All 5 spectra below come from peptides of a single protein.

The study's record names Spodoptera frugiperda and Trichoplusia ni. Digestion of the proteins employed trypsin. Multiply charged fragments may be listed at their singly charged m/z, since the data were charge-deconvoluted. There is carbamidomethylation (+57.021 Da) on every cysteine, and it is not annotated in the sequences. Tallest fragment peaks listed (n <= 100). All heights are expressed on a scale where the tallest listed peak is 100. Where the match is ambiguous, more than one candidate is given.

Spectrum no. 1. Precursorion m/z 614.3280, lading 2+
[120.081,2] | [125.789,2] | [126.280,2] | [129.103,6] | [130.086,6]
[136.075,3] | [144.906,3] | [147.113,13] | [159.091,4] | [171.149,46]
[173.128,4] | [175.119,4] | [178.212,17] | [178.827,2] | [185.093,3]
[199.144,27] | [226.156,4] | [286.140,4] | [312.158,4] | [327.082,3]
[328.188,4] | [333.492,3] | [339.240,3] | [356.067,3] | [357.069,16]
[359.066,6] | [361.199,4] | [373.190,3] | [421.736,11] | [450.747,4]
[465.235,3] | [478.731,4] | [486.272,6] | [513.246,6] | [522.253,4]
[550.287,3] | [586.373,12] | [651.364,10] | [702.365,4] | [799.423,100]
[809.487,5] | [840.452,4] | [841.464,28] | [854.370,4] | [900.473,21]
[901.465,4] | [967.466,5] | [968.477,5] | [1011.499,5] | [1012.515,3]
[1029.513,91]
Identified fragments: 159.091 = imm. W; 171.149 = a2; 175.119 = y1; 199.144 = b2; 328.188 = b3; 361.199 = y2; 702.365 = y5; 799.423 = y6; 900.473 = y7; 1011.499 = y8-H2O; 1029.513 = y8
Likeliest peptide: VVETPNVQWR, 99%

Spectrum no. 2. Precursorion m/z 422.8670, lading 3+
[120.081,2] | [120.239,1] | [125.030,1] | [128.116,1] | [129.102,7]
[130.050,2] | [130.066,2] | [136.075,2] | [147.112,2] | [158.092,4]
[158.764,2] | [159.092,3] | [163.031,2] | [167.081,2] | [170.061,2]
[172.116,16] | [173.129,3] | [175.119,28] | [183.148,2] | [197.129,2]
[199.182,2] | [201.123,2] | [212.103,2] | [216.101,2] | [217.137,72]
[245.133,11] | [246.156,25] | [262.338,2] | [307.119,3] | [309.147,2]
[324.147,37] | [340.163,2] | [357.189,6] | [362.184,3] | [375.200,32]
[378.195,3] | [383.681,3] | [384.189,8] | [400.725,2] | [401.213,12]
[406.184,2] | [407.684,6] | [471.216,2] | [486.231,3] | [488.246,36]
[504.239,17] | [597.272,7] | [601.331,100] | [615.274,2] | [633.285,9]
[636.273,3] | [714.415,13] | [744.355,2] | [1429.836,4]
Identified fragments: 158.092 = y1-NH3; 159.092 = imm. W; 175.119 = y1; 246.156 = y2; 309.147 = b5-NH3++; 324.147 = b2; 357.189 = y3-H2O; 375.200 = y3; 486.231 = y4-H2O; 504.239 = y4; 615.274 = y5-H2O; 633.285 = y5
Likeliest peptide: WHVPNEEEAR, 99%

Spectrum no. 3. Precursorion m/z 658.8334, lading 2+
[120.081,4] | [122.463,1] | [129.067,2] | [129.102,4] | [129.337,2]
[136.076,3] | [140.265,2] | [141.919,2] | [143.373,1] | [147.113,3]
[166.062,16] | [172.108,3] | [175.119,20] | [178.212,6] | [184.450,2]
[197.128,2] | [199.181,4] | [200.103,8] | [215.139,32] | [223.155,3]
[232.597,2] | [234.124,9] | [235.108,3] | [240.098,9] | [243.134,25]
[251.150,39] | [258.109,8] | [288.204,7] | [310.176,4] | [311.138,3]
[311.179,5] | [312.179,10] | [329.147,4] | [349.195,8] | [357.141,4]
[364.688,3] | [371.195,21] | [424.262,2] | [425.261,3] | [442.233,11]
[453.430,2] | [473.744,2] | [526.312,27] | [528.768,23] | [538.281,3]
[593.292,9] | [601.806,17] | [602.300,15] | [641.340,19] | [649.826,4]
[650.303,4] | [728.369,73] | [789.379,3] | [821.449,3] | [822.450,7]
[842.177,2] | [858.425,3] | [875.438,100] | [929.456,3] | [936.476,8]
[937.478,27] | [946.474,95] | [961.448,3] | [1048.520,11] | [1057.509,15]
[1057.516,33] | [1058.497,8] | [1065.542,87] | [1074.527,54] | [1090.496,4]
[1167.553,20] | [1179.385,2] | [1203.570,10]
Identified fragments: 120.081 = imm. F; 172.108 = QA-CO internal; 175.119 = y1; 200.103 = QA internal; 215.139 = a2; 223.155 = LH-CO internal; 235.108 = FS internal; 240.098 = EQ-H2O internal; 243.134 = b2; 251.150 = LH internal; 258.109 = EQ internal; 312.179 = y2; 329.147 = EQA internal; 364.688 = y6++; 371.195 = b3; 425.261 = y3; 442.233 = b4; 473.744 = y8++; 526.312 = y4; 528.768 = y9-H2O++; 593.292 = y10-H2O++; 602.300 = y10++; 641.340 = y5; 649.826 = prec-H2O++; 728.369 = y6; 858.425 = y7-NH3; 875.438 = y7; 929.456 = y8-NH3; 946.474 = y8; 1057.509 = y9-NH3; 1074.527 = y9; 1203.570 = y10
Likeliest peptide: LEQAFSDTLHR, 99%

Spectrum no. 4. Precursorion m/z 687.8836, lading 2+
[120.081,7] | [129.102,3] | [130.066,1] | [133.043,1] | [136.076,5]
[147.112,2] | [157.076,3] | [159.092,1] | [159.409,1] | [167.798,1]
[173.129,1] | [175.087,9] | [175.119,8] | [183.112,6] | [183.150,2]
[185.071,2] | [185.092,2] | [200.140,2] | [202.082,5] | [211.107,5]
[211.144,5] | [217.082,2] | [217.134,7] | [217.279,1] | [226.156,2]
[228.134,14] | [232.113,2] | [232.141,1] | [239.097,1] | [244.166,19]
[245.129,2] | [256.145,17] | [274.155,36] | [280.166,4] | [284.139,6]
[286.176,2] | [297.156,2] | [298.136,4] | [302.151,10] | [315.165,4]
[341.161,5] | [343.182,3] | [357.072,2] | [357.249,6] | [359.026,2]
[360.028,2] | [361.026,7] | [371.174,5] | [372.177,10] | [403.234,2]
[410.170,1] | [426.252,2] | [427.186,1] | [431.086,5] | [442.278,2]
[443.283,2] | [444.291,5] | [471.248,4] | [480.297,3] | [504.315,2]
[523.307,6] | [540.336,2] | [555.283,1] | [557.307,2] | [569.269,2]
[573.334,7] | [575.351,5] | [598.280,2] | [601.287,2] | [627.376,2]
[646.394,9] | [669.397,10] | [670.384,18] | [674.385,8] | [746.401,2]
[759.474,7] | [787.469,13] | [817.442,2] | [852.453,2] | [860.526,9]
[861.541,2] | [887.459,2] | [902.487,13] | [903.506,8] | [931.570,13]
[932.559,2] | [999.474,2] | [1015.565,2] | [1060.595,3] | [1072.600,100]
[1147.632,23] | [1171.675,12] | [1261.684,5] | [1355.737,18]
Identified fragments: 120.081 = imm. F; 129.102 = y1-H2O; 147.112 = y1; 200.140 = a2; 211.107 = b2-NH3; 226.156 = y2-H2O; 228.134 = b2; 244.166 = y2; 286.176 = ATL internal; 297.156 = b3-H2O; 298.136 = b3-NH3; 315.165 = b3; 357.249 = y3; 403.234 = LAAF internal; 427.186 = b4-NH3; 504.315 = y4; 575.351 = y5; 598.280 = b6-H2O; 646.394 = y6; 759.474 = y7; 860.526 = y8; 931.570 = y9; 1060.595 = y10; 1147.632 = y11; 1261.684 = y12
Likeliest peptide: INSEATLAAFLPK, 99%

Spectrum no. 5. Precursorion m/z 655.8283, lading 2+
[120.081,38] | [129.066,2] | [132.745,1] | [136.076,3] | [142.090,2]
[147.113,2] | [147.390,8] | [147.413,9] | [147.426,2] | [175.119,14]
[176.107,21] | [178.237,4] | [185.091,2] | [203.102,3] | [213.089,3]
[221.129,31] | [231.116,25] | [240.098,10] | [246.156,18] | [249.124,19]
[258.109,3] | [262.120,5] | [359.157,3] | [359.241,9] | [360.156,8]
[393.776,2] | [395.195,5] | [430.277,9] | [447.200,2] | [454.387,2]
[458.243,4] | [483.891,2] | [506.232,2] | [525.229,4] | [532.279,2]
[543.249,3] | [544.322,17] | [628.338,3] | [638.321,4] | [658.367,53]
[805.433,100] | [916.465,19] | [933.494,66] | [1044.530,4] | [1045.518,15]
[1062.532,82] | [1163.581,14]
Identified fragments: 120.081 = imm. F; 175.119 = y1; 221.129 = a2; 231.116 = b2-H2O; 240.098 = EQ-H2O internal; 246.156 = y2; 249.124 = b2; 258.109 = EQ internal; 262.120 = FN internal; 359.157 = TEQ internal; 359.241 = y3; 360.156 = b3-H2O; 430.277 = y4; 447.200 = FNNA internal; 506.232 = b4; 544.322 = y5; 658.367 = y6; 805.433 = y7; 916.465 = y8-NH3; 933.494 = y8; 1044.530 = y9-H2O; 1045.518 = y9-NH3; 1062.532 = y9; 1163.581 = y10
Likeliest peptide: FTEQFNNAIAR, 99%

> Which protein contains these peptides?
Proteasome activator complex subunit 4B-like (LOC113498779, A0A7E5W289, Trichoplusia ni).